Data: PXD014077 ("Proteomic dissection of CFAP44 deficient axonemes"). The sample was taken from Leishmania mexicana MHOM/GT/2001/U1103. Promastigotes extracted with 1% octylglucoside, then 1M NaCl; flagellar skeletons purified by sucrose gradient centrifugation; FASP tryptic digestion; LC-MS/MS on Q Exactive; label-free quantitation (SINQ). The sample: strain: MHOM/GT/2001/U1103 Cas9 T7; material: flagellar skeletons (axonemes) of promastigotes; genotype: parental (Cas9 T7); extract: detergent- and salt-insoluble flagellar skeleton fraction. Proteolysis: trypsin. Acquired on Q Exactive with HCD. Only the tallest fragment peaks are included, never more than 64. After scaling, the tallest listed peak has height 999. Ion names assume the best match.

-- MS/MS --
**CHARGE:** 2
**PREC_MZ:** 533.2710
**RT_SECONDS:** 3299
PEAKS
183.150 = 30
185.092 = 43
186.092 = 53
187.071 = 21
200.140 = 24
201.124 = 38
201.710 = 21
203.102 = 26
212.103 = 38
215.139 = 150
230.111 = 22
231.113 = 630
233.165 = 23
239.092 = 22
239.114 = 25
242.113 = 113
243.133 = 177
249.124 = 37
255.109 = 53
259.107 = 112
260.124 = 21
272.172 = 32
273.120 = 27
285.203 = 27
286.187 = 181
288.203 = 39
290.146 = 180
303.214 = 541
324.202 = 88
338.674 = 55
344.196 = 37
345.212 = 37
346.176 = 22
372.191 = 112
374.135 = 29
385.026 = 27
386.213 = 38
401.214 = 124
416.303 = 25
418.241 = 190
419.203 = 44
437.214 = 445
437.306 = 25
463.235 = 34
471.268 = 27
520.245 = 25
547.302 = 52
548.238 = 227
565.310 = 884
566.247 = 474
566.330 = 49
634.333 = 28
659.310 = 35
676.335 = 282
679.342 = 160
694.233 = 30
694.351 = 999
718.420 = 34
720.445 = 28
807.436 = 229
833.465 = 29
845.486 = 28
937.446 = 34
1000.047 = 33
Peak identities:
y2	303.21
y3	418.24
y4	565.31
y5	694.35
y6	807.44
b2	259.11
b3	372.19
y2-18	285.20
y2-17	286.19
y3-17	401.21
y4-18	547.30
y5-18	676.34
y5-18^2	338.67
a2	231.11
a3	344.20
LE-28 internal	215.14
LE internal	243.13
FDR internal	419.20
Sequences that fit:
  (-17.03)-QFLEFDRK (99%)
Mods: cyclisation to pyroglutamate on the N-terminus | Monoisotopic mass: 1064.5291 Da | Share of listed intensity explained: 62% | Protein: DM10 domain-containing protein (LMXM_27_0870, E9AYY9) | Location: 246-253